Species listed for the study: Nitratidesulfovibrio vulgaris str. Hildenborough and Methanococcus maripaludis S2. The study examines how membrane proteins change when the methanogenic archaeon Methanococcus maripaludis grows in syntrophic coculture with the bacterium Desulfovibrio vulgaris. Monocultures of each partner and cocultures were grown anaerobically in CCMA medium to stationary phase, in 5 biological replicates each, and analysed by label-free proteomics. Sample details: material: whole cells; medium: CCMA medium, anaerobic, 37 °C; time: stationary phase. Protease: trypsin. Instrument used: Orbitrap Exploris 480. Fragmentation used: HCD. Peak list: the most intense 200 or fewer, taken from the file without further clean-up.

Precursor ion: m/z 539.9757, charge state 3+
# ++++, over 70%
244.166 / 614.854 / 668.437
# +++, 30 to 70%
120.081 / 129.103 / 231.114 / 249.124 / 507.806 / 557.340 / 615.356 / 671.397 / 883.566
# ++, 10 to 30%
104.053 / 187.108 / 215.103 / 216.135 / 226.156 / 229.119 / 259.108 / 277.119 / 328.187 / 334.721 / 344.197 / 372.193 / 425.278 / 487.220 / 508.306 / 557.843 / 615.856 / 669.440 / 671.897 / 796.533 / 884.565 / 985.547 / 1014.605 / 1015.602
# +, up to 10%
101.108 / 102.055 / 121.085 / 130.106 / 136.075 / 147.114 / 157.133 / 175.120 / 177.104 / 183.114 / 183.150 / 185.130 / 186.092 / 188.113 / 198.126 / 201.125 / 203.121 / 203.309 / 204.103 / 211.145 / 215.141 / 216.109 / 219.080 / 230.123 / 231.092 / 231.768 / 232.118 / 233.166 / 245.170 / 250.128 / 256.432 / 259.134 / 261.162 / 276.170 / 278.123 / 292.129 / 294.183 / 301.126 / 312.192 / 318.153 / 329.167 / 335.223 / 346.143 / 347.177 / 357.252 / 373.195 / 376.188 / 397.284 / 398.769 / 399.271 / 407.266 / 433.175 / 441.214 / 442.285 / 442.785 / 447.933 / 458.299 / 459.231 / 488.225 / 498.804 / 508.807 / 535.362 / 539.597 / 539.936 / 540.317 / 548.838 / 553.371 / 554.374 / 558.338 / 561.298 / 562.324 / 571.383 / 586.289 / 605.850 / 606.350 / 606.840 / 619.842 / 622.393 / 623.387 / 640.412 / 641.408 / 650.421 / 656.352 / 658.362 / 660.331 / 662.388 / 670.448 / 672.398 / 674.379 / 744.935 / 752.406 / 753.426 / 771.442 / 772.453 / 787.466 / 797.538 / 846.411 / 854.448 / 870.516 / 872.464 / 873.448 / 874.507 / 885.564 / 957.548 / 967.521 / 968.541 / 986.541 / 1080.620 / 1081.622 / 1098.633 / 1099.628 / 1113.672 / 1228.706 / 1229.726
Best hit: EFIDVMSKPLTLPK - 0.90
Chemical formula: C75H124N16O21S | Calculated monoisotopic mass: 1616.8848 Da | Backbone bonds with an ion: 13 of 13 | From protein: Large ribosomal subunit protein bL25 (rplY, Q72BR0) | Location: 132-145 | Protein's organism: Nitratidesulfovibrio vulgaris | Order taken from the database: none
Peak labels: imm(K) = 101.11; a1 = 102.06; imm(M) = 104.05; imm(F) = 120.08; imm(F) iso1 = 121.09; y1-H2O = 129.10; y1-H2O iso1 = 130.11; y1 = 147.11; int. PL-CO = 183.15; int. DV-CO = 187.11; int. DV-CO iso1 = 188.11; int. SK-H2O = 198.13; int. ID-CO = 201.13; int. PL = 211.15; int. DV = 215.10; int. LT = 215.14; int. SK = 216.14; int. MS = 219.08; y2-H2O = 226.16; int. ID = 229.12; int. ID iso1 = 230.12; int. FI-CO = 233.17; y2 = 244.17; y2 iso1 = 245.17; a2 = 249.12; a2 iso1 = 250.13; b2-H2O = 259.11; int. FI = 261.16; b2 = 277.12; b2 iso1 = 278.12; int. PLT-H2O = 294.18; int. PLT = 312.19; int. IDV = 328.19; int. MSK-H2O = 329.17; y6 2+ = 334.72; y6 2+ iso1 = 335.22; int. DVM = 346.14; int. MSK = 347.18; y3 = 357.25; b3-H2O = 372.19; b3-H2O iso1 = 373.20; int. FID = 376.19; y7 2+ = 398.77; y7 2+ iso1 = 399.27; int. PLTL = 425.28; int. DVMS = 433.18; y8 2+ = 442.29; y8 2+ iso1 = 442.79; y12 3+ = 447.93; y4 = 458.30; int. IDVM = 459.23; b4-H2O = 487.22; b4-H2O iso1 = 488.23; y9-H2O 2+ = 498.80; y9 2+ = 507.81; y9 2+ iso1 = 508.31; y9 2+ iso2 = 508.81; y5-H2O = 553.37; y5-H2O iso1 = 554.37; y10 2+ = 557.34; y10 2+ iso1 = 557.84; y5 = 571.38; b5-H2O = 586.29; y11-H2O 2+ = 605.85; y11-H2O 2+ iso1 = 606.35; y11 2+ = 614.85; y11 2+ iso1 = 615.36; y11 2+ iso2 = 615.86; y6-H2O = 650.42; y12-H2O 2+ = 662.39; y6 = 668.44; y6 iso1 = 669.44; y6 iso2 = 670.45; y12 2+ = 671.40; y12 2+ iso1 = 671.90; y12 2+ iso2 = 672.40; y13 2+ = 744.94; y7 = 796.53; y7 iso1 = 797.54; y8 = 883.57; y8 iso1 = 884.57; y8 iso2 = 885.56; y9 = 1014.61; y9 iso1 = 1015.60; y10 = 1113.67; y11 = 1228.71